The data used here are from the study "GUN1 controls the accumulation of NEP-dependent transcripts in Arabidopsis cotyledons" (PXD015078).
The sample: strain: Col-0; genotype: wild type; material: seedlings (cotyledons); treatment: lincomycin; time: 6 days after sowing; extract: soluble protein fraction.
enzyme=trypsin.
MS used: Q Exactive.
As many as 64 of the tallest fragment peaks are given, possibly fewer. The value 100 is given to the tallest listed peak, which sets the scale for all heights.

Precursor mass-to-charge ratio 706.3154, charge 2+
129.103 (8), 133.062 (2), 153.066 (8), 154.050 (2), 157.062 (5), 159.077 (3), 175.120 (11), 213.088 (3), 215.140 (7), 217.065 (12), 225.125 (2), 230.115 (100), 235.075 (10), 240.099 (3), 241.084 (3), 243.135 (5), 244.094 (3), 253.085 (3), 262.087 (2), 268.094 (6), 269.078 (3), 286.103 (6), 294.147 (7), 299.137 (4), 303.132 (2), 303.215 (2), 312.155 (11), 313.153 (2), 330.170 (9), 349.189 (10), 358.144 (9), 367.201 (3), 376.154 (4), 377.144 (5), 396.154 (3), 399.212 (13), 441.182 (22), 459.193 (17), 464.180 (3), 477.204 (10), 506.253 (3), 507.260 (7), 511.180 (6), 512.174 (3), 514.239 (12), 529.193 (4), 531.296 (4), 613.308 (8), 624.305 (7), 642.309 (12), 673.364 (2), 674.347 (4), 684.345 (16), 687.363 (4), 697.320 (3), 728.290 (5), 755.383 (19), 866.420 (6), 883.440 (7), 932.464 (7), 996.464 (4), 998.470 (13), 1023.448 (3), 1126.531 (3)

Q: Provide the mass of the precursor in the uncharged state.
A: 1410.616 Da, where the mass equals 2 times (m/z − 1.00728).

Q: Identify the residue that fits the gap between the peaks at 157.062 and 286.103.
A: The spacing comes out at 129.041. That corresponds to glutamate (E), residue mass 129.043.

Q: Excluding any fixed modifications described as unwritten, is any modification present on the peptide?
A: Yes: formylation on the N-terminus.

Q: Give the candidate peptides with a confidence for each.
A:
#1 (+27.99)-QEQDQAAVDSHR (prob. 0.85)
#2 something unlisted (prob. 0.15)

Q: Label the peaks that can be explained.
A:
mz,ion
755.383,y7
684.345,y6
998.470,y9
399.212,y3
514.239,y4
175.120,y1
613.308,y5
883.440,y8
866.420,y8-17
268.094,b2-18
511.180,b4-18
286.103,b2
157.062,b1
728.290,b6
529.193,b4
1126.531,y10
269.078,b2-17
396.154,b3-18

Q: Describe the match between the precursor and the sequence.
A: theoretical_mz=706.3135; error=+2.7 ppm.